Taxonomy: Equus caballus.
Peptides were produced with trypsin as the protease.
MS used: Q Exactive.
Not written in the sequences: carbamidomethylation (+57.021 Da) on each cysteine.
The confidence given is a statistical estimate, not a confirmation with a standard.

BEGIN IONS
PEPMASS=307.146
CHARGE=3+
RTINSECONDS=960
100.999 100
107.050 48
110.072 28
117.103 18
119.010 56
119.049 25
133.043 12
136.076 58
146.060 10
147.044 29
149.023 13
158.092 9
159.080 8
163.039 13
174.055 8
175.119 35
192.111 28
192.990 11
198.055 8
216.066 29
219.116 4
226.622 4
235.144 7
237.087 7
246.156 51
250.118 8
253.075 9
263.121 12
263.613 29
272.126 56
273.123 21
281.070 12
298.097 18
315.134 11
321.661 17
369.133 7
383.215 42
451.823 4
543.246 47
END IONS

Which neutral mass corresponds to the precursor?
Taking the proton mass 1.00728 off the m/z and then multiplying by 3 gives 918.416 Da.

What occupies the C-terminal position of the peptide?
Residue: arginine (R).

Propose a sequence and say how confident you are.
#1 NYVCHAR - 99%

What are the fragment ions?
110.07 → immonium H
133.04 → immonium C(cam)
136.08 → immonium Y
158.09 → y(1)-NH3
175.12 → y(1)
192.11 → y(3)++
246.16 → y(2)
250.12 → a(2)
263.61 → y(4)-NH3++
272.13 → y(4)++
298.10 → internal-CH
321.66 → y(5)++
369.13 → internal-CHA
383.22 → y(3)
543.25 → y(4)

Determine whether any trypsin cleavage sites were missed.
No site was missed.

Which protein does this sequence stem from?
Interleukin-1 receptor accessory protein (IL1RAP, F7AWQ9), residues 346 to 352.

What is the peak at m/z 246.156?
You are looking at y(2) at m/z 246.156, which corresponds to the last 2 residues (AR), charge 1+.